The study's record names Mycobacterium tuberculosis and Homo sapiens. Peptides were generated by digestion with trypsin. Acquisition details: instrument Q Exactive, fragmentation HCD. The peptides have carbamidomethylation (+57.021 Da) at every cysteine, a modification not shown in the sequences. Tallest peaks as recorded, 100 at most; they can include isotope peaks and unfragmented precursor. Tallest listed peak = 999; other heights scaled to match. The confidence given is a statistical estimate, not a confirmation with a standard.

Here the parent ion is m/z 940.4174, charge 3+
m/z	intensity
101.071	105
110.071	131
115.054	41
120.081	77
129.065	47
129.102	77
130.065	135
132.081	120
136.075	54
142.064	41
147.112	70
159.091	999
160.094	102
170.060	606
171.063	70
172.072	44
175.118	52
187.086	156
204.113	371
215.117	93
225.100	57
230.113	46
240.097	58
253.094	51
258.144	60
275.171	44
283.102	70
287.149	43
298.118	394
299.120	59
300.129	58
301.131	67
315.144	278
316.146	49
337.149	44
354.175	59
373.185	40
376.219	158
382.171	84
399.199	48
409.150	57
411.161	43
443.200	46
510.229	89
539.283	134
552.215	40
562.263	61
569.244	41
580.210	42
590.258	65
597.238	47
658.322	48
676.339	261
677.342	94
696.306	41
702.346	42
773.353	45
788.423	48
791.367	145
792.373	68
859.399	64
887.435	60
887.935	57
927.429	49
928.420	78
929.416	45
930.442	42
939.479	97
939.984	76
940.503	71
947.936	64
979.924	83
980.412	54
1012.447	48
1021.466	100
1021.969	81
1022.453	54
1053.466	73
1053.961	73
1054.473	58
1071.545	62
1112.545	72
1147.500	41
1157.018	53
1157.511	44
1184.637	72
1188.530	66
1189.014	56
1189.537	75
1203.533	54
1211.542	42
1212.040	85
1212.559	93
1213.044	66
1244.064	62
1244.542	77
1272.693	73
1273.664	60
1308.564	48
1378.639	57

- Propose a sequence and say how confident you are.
  WQEGNVFSCSVM[Oxidation]HEALHN[Deamidated]HYTQK
Match probability: 0.90

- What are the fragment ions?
  101.071  imm(Q)
110.071  imm(H)
120.081  imm(F)
129.102  y1-H2O
136.075  imm(Y)
147.112  y1
159.091  imm(W)
160.094  imm(W) M+1
172.072  internal GN
225.100  internal HN[Deamidated]-CO
230.113  internal TQ
253.094  internal HN[Deamidated]
258.144  y2-NH3
275.171  y2
287.149  a2
298.118  b2-NH3
299.120  b2-NH3 M+1
301.131  internal HY
315.144  b2
316.146  b2 M+1
376.219  y3
539.283  y4
597.238  b5-H2O
658.322  y5-H2O
676.339  y5
677.342  y5 M+1
696.306  b6-H2O
773.353  y6-H2O
791.367  y6
792.373  y6 M+1
928.420  y7
929.416  y7 M+1
979.924  y16^2
1021.466  y17-CH4SO^2
1021.969  y17-CH4SO^2 M+1
1053.466  y17^2
1053.961  y17^2 M+1
1112.545  y9
1188.530  y20^2
1244.542  y21-NH3^2
1308.564  y22-NH3^2
1378.639  y11

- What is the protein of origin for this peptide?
  Immunoglobulin heavy constant gamma 4 (IGHG4, P01861, Homo sapiens), residues 297 to 319.